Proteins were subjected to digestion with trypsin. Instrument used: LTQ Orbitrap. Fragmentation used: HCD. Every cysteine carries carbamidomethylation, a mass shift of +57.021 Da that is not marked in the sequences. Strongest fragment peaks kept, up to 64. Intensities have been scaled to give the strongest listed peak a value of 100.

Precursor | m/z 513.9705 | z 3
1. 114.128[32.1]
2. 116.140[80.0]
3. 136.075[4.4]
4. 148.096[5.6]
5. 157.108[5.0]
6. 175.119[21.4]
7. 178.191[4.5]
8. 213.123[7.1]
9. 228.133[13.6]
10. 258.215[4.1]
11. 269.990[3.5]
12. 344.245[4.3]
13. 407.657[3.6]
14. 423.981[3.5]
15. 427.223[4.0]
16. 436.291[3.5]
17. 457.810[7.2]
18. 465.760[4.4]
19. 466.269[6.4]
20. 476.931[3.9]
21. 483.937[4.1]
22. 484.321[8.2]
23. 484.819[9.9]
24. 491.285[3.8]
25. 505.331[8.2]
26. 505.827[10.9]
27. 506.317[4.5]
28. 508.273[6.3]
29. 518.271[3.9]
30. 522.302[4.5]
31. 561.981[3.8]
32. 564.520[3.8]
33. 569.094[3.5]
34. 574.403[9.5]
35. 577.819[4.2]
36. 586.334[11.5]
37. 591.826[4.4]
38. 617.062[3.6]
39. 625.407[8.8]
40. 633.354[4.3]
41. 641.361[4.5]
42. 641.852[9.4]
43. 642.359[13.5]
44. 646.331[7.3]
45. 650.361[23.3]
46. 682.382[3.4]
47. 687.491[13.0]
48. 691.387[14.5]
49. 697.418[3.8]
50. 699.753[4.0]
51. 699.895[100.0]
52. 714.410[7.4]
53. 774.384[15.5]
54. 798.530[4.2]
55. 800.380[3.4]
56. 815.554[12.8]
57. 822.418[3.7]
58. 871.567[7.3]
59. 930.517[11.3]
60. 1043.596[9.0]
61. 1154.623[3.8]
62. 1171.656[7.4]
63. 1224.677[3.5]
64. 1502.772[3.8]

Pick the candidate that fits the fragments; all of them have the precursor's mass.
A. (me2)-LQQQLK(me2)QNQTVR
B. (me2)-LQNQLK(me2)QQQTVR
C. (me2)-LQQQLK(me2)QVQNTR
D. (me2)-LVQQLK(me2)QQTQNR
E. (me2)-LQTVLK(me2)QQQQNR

Choose D, (me2)-LVQQLK(me2)QQTQNR. The b and y ions that match come to 2 for A, 2 for B, 3 for C, 12 for D and 2 for E.

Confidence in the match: fairly confident, 90%
Annotated peaks:
114.128 a(1)
157.108 y(1)-H2O
175.119 y(1)
228.133 VQ internal
465.760 y(7)(2+)
518.271 y(4)
522.302 y(8)(2+)
577.819 y(9)-NH3(2+)
586.334 y(9)(2+)
641.361 y(10)-H2O(2+)
641.852 y(10)-NH3(2+)
642.359 y(10)-NH3(2+) 13C
646.331 y(5)
650.361 y(10)(2+)
691.387 y(11)-NH3(2+)
699.895 y(11)(2+)
774.384 y(6)
930.517 y(7)
1043.596 y(8)
1154.623 y(9)-NH3
1171.656 y(9)